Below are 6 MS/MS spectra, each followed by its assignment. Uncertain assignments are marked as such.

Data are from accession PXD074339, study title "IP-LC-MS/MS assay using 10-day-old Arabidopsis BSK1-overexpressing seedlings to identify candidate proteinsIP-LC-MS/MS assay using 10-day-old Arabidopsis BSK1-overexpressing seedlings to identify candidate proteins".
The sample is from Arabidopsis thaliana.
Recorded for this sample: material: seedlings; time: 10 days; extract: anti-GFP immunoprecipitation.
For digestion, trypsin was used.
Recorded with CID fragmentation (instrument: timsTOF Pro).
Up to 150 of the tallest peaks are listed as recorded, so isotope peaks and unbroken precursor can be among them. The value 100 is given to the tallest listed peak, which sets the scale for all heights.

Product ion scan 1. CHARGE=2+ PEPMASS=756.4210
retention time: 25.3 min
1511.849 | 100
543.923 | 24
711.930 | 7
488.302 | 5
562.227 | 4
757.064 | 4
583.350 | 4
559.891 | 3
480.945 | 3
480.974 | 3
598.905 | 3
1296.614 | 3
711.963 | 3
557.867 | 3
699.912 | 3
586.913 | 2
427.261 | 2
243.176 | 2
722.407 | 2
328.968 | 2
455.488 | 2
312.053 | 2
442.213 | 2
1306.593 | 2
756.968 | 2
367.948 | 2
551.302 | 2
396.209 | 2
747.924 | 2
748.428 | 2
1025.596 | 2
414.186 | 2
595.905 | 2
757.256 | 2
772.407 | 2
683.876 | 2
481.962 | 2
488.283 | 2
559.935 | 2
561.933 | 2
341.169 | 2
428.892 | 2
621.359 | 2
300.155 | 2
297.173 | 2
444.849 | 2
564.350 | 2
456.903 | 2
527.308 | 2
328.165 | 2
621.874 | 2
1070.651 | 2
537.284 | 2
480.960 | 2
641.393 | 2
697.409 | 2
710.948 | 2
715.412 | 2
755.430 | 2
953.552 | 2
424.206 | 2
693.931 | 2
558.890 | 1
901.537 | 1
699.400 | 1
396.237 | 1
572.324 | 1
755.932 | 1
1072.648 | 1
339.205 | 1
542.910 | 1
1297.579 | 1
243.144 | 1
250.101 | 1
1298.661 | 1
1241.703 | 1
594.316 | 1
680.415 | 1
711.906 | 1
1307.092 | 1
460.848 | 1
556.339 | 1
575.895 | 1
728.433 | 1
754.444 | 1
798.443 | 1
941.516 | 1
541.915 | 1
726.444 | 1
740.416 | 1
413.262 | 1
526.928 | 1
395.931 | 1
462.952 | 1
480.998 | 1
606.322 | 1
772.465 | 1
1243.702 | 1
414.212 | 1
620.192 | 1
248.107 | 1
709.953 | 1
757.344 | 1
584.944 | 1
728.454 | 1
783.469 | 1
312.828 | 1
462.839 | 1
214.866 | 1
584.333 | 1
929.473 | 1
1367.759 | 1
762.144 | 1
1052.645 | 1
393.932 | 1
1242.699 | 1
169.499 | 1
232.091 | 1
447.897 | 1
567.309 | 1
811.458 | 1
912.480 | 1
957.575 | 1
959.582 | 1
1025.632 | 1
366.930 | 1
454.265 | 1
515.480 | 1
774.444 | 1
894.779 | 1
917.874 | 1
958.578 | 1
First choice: GGGVGGGIGKGGGIGGGIGK
Est. probability: 0.90
Competing matches: none found
Modified residues: none | Protein: Transmembrane protein (KRATOS, Q9LW52) | Taxon: Arabidopsis thaliana
Interpreted peaks:
b5 328.165
a7 414.212
b7 442.213
y6 488.283
y13-NH3^2+ 527.308
b8-H2O 537.284
y7-NH3 584.333
b9-H2O 594.316
y16^2+ 621.359
y18^2+ 699.400
y9 715.412
b10-H2O 722.407
b10 740.416
parent-NH3^2+ 747.924
parent-NH3^2+ M+1 748.428
y13 1070.651
y16 1241.703
y16 M+1 1242.699
parent 1511.849

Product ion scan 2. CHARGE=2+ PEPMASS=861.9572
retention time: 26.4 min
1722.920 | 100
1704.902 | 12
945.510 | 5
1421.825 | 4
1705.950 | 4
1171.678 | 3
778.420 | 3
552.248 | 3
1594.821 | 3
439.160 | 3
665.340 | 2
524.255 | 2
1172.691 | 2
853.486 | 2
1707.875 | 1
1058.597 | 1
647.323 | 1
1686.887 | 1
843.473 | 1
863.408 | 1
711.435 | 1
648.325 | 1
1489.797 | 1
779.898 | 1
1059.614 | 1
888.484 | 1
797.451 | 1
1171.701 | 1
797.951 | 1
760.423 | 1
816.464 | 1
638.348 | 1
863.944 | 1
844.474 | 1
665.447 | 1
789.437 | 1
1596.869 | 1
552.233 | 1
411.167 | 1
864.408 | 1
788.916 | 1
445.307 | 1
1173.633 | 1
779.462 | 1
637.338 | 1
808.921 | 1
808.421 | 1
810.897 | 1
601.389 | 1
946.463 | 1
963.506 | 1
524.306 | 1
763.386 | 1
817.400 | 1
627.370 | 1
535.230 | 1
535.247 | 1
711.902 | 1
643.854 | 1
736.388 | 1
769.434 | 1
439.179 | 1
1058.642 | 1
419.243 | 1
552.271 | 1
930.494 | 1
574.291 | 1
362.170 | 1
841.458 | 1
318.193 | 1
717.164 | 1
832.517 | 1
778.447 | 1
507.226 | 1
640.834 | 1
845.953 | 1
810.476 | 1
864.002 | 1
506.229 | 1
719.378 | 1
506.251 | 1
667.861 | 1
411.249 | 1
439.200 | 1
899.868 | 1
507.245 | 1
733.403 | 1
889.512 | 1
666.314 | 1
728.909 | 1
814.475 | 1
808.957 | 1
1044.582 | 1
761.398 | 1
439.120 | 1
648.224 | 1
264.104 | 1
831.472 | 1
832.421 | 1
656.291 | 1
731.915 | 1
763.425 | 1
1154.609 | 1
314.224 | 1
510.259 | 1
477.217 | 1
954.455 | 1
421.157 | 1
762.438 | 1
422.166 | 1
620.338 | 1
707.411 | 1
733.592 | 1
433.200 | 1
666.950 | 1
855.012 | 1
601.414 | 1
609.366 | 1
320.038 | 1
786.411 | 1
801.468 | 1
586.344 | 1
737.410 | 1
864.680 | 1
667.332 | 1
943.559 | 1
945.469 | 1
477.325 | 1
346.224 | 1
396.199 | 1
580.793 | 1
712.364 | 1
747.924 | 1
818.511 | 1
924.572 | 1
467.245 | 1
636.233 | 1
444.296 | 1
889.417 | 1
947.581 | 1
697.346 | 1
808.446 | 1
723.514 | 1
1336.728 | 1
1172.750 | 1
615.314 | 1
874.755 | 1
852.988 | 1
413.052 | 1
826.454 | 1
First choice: EGDHIIIGQC[+57.0215]RPLSK
Est. probability: 0.45
Competing matches: EGDHLIIGQC[+57.0215]RPLSK (prob. 0.45)
Interpreted peaks (first sequence):
a4 411.167
b4-H2O 421.157
b4 439.160
a5 524.255
b5 552.248
y10^2+ 586.344
a6 637.338
b6-H2O 647.323
b6-H2O M+1 648.325
b6 665.340
b13-H2O^2+ 736.388
y6 760.423
b7 778.420
b14-H2O^2+ 779.898
b14^2+ 788.916
y14^2+ 797.451
y14^2+ M+1 797.951
y7 888.484
y8 945.510
b9 963.506
y9 1058.597
y10 1171.678
y10 M+1 1172.691
y12 1421.825
b13 1489.797
parent 1722.920

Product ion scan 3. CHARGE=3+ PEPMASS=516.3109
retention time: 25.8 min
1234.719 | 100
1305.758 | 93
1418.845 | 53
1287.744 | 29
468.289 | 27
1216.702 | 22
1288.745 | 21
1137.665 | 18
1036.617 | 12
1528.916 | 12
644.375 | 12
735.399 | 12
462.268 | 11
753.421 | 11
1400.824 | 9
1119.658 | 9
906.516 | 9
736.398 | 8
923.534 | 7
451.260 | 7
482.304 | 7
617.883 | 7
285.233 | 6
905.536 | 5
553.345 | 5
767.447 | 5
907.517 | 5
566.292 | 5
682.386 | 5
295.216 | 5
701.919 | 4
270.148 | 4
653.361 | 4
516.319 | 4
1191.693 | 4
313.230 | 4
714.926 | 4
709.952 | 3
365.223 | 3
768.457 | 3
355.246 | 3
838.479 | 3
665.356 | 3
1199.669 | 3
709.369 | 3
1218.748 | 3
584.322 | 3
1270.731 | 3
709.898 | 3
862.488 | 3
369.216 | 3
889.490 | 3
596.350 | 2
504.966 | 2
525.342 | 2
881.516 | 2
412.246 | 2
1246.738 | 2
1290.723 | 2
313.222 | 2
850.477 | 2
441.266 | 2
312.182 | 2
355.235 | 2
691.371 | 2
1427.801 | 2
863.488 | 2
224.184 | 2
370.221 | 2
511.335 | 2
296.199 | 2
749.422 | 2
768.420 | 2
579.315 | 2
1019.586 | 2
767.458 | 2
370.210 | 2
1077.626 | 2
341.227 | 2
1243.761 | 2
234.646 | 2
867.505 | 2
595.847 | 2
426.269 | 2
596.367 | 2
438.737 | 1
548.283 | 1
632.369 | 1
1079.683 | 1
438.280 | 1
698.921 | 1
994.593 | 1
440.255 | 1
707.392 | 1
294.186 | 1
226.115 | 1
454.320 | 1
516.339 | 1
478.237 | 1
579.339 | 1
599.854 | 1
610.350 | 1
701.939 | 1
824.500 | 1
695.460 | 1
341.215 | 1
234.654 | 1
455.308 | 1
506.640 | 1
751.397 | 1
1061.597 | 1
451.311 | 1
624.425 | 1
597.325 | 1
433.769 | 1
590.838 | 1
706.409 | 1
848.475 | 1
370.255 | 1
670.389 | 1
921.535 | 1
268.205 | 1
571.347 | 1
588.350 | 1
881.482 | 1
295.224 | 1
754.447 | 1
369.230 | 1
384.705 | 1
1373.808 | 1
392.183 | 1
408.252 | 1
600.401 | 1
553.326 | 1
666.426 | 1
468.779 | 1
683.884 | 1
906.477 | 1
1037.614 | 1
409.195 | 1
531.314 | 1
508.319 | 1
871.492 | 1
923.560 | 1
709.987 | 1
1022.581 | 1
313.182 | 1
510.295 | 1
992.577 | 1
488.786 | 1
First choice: KLAPTIGIAVDHRR
Est. probability: 0.99
Competing matches: none found
Modified residues: none
Interpreted peaks:
y3^2+ 234.646
internal APT 270.148
a3 285.233
b3-H2O 295.216
b3-NH3 296.199
b3 313.222
b7^2+ 341.227
internal PTIG 369.216
y11^3+ 412.246
y3-NH3 451.260
y8^2+ 462.268
y3 468.289
internal PTIGI 482.304
y9-NH3^2+ 510.295
b5 511.335
parent^3+ 516.319
internal PTIGIA 553.345
y4-NH3 566.292
b12-H2O^2+ 599.854
b6 624.425
y12-H2O^2+ 644.375
y5-NH3 665.356
y5 682.386
y6-H2O 735.399
y6-H2O M+1 736.398
y6 753.421
y8-NH3 906.516
y8-NH3 M+1 907.517
y8 923.534
y9-NH3 1019.586
y9 1036.617
y9 M+1 1037.614
y10-H2O 1119.658
y10 1137.665
b12 1216.702
y11 1234.719
y12-H2O 1287.744
y12-H2O M+1 1288.745
y12 1305.758
y13-H2O 1400.824
y13 1418.845

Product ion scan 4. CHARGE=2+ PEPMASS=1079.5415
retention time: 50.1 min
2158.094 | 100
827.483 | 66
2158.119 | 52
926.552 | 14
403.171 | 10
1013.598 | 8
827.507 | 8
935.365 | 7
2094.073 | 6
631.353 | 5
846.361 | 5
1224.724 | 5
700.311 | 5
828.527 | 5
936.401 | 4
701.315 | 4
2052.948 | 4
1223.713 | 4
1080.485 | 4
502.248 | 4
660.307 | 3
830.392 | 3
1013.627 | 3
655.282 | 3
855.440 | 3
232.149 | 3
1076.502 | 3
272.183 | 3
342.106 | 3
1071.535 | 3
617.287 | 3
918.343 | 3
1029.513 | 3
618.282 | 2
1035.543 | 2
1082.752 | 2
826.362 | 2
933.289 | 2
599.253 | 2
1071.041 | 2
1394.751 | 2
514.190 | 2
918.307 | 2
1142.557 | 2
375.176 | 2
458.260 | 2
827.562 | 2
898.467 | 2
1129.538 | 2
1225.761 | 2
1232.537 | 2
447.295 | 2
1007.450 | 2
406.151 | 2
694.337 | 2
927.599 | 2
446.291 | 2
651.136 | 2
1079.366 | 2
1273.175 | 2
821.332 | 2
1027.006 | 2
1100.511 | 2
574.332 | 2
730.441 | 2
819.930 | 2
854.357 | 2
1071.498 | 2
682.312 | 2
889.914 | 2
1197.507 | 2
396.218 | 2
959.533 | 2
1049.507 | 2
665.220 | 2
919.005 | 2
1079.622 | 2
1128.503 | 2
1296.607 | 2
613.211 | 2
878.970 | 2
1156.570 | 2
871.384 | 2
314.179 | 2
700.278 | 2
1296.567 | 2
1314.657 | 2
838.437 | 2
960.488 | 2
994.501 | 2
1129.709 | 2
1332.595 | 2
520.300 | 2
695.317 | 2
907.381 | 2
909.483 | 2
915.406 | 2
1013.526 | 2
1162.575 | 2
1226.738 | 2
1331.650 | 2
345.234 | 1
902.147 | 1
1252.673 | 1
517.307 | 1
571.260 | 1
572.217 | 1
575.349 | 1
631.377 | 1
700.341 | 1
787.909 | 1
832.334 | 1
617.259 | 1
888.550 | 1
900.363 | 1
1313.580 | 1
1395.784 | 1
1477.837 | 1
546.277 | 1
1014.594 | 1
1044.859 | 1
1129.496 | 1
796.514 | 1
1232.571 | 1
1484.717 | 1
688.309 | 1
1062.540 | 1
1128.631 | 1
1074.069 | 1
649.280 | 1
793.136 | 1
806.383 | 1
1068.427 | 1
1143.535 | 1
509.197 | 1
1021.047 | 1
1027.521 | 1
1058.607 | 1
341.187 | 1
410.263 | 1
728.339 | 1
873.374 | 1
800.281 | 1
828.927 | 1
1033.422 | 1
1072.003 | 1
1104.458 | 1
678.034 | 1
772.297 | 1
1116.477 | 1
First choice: GMDVVDM[+15.9949]GNPLSVPVGGATLGR
Est. probability: 0.90
Competing matches: none found
Modified residues: oxidation on M7 | Protein: ATP synthase subunit beta, chloroplastic (atpB, P19366) | Taxon: Arabidopsis thaliana
Interpreted peaks:
b4 403.171
y5 517.307
y6 574.332
b6-H2O 599.253
b6 617.259
y7 631.353
y17-H2O^2+ 819.930
b8 821.332
y9 827.483
y17^2+ 828.927
b9-NH3 918.343
y19-H2O^2+ 919.005
y10 926.552
b9 935.365
y11 1013.598
y11 M+1 1014.594
parent-NH3^2+ 1071.041
parent-NH3^2+ M+1 1071.535
y13 1223.713
y13 M+1 1224.724
b12 1232.537
b13-H2O 1313.580
y15 1394.751

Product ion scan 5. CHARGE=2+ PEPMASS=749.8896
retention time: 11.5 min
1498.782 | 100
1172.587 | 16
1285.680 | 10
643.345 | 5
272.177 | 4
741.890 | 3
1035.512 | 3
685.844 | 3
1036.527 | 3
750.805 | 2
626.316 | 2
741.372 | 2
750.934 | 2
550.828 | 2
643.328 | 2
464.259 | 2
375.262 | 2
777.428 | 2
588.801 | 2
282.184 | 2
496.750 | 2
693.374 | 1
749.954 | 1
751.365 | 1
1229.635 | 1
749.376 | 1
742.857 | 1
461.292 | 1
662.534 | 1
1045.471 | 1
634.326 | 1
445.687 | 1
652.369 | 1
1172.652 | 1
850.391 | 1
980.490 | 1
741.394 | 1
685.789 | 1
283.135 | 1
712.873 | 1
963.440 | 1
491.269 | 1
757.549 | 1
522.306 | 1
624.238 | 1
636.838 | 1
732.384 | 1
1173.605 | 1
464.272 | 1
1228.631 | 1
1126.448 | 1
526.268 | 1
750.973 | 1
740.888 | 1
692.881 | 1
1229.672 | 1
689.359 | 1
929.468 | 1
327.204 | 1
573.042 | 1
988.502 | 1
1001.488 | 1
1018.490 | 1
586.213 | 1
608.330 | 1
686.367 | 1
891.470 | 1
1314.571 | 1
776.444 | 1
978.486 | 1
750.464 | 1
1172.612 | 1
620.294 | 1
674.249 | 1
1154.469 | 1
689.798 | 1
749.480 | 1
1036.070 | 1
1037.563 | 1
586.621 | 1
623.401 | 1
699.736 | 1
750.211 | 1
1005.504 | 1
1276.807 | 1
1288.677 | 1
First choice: NVIHGSDSVESARK
Est. probability: 0.90
Competing matches: none found
Modified residues: none | Protein: Nucleoside diphosphate kinase 1 (NDK1, P39207) | Taxon: Arabidopsis thaliana
Interpreted peaks:
b3 327.204
y4 461.292
b4 464.259
b6 608.330
y12-H2O^2+ 634.326
y12^2+ 643.328
parent-H2O^2+ 740.888
parent-NH3^2+ 741.372
parent-H2O^2+ M+1 741.394
y7 776.444
y8 891.470
y9 978.486
y10-NH3 1018.490
y10 1035.512
y11 1172.587
y12 1285.680

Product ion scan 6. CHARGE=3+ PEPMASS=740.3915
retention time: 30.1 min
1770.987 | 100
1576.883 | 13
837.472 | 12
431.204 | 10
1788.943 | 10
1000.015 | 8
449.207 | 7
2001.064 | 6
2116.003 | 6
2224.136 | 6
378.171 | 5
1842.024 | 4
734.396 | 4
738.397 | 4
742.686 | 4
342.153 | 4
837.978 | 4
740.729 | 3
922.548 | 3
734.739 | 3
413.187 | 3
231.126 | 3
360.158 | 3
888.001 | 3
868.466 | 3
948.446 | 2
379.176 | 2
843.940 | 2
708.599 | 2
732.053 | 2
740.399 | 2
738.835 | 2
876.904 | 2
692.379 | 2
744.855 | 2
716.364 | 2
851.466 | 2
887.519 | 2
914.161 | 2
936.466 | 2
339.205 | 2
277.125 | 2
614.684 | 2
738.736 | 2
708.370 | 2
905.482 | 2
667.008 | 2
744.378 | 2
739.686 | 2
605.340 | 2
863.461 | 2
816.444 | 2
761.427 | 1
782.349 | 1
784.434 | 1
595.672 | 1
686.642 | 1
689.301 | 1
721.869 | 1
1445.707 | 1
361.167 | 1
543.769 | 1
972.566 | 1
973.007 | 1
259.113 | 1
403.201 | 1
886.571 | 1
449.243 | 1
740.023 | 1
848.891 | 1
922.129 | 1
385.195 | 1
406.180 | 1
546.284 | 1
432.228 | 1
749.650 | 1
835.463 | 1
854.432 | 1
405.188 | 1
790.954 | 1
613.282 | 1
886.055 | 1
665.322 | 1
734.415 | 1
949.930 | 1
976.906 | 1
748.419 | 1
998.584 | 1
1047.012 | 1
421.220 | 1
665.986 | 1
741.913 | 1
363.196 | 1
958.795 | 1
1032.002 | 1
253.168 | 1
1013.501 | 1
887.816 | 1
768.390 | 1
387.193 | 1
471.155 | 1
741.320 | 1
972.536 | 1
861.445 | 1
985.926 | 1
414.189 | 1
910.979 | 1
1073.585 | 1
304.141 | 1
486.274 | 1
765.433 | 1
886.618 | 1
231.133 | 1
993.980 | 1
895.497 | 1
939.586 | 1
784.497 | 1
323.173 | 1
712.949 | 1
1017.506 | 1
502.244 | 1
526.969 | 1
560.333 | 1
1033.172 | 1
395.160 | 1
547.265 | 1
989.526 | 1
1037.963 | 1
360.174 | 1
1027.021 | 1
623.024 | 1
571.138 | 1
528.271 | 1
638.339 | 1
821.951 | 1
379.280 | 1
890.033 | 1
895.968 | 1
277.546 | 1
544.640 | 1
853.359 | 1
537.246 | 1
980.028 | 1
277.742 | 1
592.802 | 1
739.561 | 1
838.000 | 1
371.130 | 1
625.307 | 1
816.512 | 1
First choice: EFTAPPPPPAPVKEEKVEEK
Est. probability: 0.60
Competing matches: none found
Interpreted peaks:
b2-H2O 259.113
b2 277.125
b3-H2O 360.158
b3 378.171
b3 M+1 379.176
y3-H2O 387.193
b4 449.207
internal PPPPP 486.274
y17^3+ 614.684
b6-H2O 625.307
parent-H2O^3+ 734.396
parent^3+ 740.399
parent^3+ M+1 740.729
y15^2+ 837.472
y15^2+ M+1 837.978
y14 1576.883
y16 1770.987
y17 1842.024